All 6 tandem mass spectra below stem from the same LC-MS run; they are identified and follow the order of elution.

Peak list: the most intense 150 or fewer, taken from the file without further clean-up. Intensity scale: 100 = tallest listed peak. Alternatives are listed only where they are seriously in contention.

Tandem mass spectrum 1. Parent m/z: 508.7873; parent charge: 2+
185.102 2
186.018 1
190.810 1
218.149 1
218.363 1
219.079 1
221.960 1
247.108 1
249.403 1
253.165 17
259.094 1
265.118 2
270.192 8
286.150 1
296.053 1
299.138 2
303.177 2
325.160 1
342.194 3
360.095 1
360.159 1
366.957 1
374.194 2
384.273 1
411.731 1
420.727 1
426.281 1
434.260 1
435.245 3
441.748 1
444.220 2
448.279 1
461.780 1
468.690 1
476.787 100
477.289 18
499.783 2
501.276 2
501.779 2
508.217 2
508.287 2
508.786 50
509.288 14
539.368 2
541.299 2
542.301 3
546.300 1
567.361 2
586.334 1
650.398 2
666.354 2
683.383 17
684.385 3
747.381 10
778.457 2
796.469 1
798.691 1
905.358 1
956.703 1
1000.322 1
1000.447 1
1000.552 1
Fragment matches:
| m/z | ion |
|---|---|
| 303.18 | y2 +QR |
| 747.38 | y6 |
| 374.19 | y6^2 |
| 270.19 | b2 +IR |
| 567.36 | b5 +PSL |
| 286.15 | y2-NH3 |
| 586.33 | y5-CH4SO |
| 683.38 | y6-CH4SO |
| 342.19 | y6-CH4SO^2 |
| 253.17 | b2-NH3 |
| 650.40 | b6-CH4SO |
| 778.46 | b7-CH4SO |
| 539.37 | a5 |
| 476.79 | parent-CH4SO^2 |
| 499.78 | parent-H2O^2 |
| 508.79 | parent^2 |
| 477.29 | parent-CH4SO^2 M+1 |
| 509.29 | parent^2 M+1 |
| 684.39 | y6-CH4SO M+1 |
Best hit: IRPSLM(+15.99)QR
Probability correct: 90%
Organism: Chlorobaculum tepidum | Precursor neutral mass: 1015.560 Da | Residues the ladder does not order: I1-R2, P3-L5, Q7-R8

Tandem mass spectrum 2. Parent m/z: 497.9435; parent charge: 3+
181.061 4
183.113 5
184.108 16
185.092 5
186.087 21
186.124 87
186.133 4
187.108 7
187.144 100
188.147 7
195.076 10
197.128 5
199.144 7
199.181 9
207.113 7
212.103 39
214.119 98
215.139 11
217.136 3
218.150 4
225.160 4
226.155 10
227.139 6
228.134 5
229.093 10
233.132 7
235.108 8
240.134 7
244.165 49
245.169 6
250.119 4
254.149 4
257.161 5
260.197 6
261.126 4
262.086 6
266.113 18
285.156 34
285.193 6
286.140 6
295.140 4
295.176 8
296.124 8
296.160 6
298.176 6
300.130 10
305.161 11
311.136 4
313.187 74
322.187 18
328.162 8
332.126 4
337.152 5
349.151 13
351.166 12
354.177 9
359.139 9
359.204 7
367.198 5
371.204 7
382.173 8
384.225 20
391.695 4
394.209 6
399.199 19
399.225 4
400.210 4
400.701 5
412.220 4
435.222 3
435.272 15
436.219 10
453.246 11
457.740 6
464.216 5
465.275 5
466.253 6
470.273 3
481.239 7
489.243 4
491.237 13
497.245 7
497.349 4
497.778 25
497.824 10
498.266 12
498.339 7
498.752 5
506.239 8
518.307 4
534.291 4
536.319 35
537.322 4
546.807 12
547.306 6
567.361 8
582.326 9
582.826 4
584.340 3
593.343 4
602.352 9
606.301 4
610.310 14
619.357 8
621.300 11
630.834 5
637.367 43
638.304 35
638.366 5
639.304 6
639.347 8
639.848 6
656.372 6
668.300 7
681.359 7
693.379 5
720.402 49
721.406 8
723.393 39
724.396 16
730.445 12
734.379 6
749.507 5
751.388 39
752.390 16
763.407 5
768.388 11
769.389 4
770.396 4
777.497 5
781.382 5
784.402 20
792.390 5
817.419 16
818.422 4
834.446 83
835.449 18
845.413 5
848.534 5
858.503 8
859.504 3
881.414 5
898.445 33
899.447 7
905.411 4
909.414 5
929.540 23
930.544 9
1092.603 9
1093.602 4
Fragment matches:
| m/z | ion |
|---|---|
| 260.20 | y2 +LK |
| 187.14 | y3^2 +L |
| 602.35 | y5 +ND |
| 730.45 | y6 +K |
| 858.50 | y7 +Q |
| 929.54 | y8 +A |
| 465.28 | y8^2 |
| 1092.60 | y9 +Y |
| 546.81 | y9^2 |
| 582.33 | y10^2 +A |
| 639.35 | y11^2 +N |
| 215.14 | b2 +TL |
| 584.34 | y5-H2O |
| 630.83 | y11-NH3^2 |
| 197.13 | b2-H2O |
| 547.31 | y9^2 M+1 |
| 582.83 | y10^2 M+1 |
| 639.85 | y11^2 M+1 |
| 859.50 | y7 M+1 |
| 930.54 | y8 M+1 |
| 1093.60 | y9 M+1 |
Best hit: TLNAYAQKNDLLK
Probability correct: 90%
Organism: Chlorobaculum tepidum | Precursor neutral mass: 1490.809 Da | Residues the ladder does not order: T1-L2, N9-D10, L12-K13

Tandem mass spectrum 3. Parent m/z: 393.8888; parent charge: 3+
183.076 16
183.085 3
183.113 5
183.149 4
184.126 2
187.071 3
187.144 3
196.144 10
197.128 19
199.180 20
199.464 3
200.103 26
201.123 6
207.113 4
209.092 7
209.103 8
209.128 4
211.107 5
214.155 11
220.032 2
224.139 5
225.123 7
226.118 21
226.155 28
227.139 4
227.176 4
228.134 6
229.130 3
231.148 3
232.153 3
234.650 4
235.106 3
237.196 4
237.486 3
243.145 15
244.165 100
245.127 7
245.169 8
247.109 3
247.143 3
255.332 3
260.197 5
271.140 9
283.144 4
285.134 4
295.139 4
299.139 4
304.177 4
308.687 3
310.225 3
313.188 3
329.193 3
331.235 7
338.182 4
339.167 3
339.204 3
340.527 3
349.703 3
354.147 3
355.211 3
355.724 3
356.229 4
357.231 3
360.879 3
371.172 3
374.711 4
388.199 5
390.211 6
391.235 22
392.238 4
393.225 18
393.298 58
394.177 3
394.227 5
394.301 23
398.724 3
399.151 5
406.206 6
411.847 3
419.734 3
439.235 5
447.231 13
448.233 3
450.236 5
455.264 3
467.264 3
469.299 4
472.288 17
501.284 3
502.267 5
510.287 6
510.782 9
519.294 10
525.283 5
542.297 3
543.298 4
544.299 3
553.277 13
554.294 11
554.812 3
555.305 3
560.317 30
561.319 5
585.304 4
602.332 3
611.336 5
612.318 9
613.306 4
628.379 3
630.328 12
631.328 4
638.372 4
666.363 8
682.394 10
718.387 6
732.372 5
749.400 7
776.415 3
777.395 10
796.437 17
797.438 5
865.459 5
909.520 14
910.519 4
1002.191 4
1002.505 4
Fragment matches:
| m/z | ion |
|---|---|
| 244.17 | y2 +PK |
| 391.24 | y3 +F |
| 554.29 | y4 +Y |
| 682.39 | y5 +K |
| 796.44 | y6 +N |
| 398.72 | y6^2 |
| 909.52 | y7 +L |
| 455.26 | y7^2 |
| 519.29 | y8^2 +Q |
| 554.81 | y9^2 +A |
| 271.14 | b3 +AAQ |
| 226.16 | y2-H2O |
| 227.14 | y2-NH3 |
| 390.21 | y6-NH3^2 |
| 510.78 | y8-NH3^2 |
| 243.15 | a3 |
| 313.19 | internal-AQL |
| 356.23 | internal-LNK |
| 406.21 | internal-NKY |
| 439.24 | internal-KYF |
| 553.28 | internal-NKYF |
| 245.17 | y2 M+1 |
| 392.24 | y3 M+1 |
| 797.44 | y6 M+1 |
| 910.52 | y7 M+1 |
Best hit: AAQLNKYFPK
Probability correct: 99%
Organism: Chlorobaculum tepidum | Precursor neutral mass: 1178.645 Da | Residues the ladder does not order: P9-K10

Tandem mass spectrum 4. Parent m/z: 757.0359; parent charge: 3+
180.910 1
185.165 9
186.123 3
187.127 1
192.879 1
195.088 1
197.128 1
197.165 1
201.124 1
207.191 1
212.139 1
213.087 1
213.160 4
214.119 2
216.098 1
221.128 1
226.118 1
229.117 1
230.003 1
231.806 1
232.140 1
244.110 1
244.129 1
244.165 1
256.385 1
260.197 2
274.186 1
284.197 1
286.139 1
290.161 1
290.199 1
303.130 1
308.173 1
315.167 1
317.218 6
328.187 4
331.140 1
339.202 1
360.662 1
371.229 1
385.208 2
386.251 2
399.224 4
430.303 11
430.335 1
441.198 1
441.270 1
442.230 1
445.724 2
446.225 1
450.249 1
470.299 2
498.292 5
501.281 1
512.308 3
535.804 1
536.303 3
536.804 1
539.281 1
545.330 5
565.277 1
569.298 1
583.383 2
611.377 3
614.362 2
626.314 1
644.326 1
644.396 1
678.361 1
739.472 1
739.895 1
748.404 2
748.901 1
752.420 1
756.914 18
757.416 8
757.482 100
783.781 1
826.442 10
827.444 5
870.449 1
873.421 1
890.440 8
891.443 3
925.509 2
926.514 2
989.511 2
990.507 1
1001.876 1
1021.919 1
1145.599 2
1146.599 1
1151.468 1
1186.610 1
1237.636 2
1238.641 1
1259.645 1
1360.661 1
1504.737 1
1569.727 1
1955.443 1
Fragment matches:
| m/z | ion |
|---|---|
| 450.25 | y3 +KM(+15.99)R |
| 565.28 | y4 +D |
| 678.36 | y5 +L |
| 890.44 | y7 +PD |
| 445.72 | y7^2 |
| 989.51 | y8 +V |
| 213.16 | b2 +IV |
| 386.25 | y3-CH4SO |
| 501.28 | y4-CH4SO |
| 614.36 | y5-CH4SO |
| 826.44 | y7-CH4SO |
| 873.42 | y7-NH3 |
| 925.51 | y8-CH4SO |
| 1145.60 | y10-CH4SO |
| 1259.65 | y11-CH4SO |
| 1504.74 | y14-CH4SO |
| 339.20 | b4-H2O |
| 185.17 | a2 |
| 446.23 | y7^2 M+1 |
| 827.44 | y7-CH4SO M+1 |
| 891.44 | y7 M+1 |
| 926.51 | y8-CH4SO M+1 |
| 990.51 | y8 M+1 |
| 1146.60 | y10-CH4SO M+1 |
Best hit: IVGSASWGSTNGYVPDLDKM(+15.99)R
Probability correct: 90%
Organism: Chlorobaculum tepidum | Precursor neutral mass: 2268.086 Da | Residues the ladder does not order: I1-V2, G3-Y13, P15-D16, K19-R21

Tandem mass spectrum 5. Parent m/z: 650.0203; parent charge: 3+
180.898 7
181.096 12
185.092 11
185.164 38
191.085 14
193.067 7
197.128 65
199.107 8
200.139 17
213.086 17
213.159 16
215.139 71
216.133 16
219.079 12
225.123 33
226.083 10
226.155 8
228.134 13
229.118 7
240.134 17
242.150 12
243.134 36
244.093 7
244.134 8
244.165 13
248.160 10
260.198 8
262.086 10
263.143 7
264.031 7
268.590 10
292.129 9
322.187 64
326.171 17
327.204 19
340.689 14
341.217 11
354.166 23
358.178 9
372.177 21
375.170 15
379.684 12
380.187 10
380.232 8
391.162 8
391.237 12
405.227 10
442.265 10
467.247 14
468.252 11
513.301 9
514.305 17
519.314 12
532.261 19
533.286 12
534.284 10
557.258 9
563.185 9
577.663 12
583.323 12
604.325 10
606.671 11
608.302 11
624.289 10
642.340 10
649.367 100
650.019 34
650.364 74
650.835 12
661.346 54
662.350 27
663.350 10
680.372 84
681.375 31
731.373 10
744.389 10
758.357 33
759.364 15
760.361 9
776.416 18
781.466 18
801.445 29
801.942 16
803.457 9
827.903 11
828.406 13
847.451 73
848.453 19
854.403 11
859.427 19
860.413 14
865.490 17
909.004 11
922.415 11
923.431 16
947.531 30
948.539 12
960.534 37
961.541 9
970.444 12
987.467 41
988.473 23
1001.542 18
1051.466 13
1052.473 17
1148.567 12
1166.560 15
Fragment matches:
| m/z | ion |
|---|---|
| 248.16 | y2 +TK |
| 519.31 | y5 +TGL |
| 776.42 | y7 +EQ |
| 847.45 | y8 +A |
| 960.53 | y9 +I |
| 801.45 | y15^2 |
| 865.49 | y16^2 +K |
| 909.00 | y17^2 +S |
| 219.08 | b2 +MS |
| 731.37 | b7 |
| 860.41 | b8 +E |
| 191.09 | a2 |
| 650.02 | parent^3 |
| 801.94 | y15^2 M+1 |
| 848.45 | y8 M+1 |
| 961.54 | y9 M+1 |
Best hit: MSKAELAEKIAEQTGLTK
Probability correct: 99%
Organism: Chlorobaculum tepidum | Precursor neutral mass: 1947.039 Da | Residues the ladder does not order: A4-A7, E12-Q13, T14-L16, T17-K18

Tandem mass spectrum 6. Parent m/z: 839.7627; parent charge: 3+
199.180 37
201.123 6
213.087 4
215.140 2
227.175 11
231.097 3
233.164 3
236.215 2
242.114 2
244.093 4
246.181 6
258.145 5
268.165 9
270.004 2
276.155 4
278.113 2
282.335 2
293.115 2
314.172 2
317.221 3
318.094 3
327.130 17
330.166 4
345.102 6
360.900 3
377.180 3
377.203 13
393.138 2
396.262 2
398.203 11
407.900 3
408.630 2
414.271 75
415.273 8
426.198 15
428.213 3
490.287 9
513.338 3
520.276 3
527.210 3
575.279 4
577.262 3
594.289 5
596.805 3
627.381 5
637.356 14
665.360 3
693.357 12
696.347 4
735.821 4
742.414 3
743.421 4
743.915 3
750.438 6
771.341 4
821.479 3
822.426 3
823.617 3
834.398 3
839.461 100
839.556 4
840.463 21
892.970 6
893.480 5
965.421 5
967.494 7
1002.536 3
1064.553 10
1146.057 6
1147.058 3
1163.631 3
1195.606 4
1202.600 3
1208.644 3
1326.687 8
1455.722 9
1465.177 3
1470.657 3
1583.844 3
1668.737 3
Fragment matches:
| m/z | ion |
|---|---|
| 276.16 | y2 +EK |
| 377.20 | y3 +T |
| 490.29 | y4 +I |
| 637.36 | y5 +F |
| 750.44 | y6 +L |
| 821.48 | y7 +A |
| 1064.55 | y9 +DQ |
| 1163.63 | y10 +V |
| 1326.69 | y11 +Y |
| 1455.72 | y12 +E |
| 1583.84 | y13 +K |
| 1146.06 | y19^2 |
| 1202.60 | y20^2 +I |
| 227.18 | b2 +II |
| 258.15 | y2-H2O |
| 199.18 | a2 |
| 318.09 | internal-DDS |
| 345.10 | internal-NDD |
| 393.14 | internal-YND |
| 428.21 | internal-DQAL |
| 520.28 | internal-KEYV |
Best hit: IIYNDDSLKEYVDQALFITEK
Probability correct: 99%
Organism: Chlorobaculum tepidum | Precursor neutral mass: 2516.266 Da | Residues the ladder does not order: Y3-L8, D13-Q14, E20-K21

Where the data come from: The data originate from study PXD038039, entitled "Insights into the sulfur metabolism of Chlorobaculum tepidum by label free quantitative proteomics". Sample: Chlorobaculum tepidum TLS. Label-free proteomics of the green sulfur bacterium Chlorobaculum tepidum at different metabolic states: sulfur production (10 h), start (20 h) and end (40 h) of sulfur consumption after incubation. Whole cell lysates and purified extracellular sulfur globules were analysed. Recorded for this sample: material: whole cell lysate; time: 40 hours post incubation. The protease used was trypsin. Fragmentation type: HCD.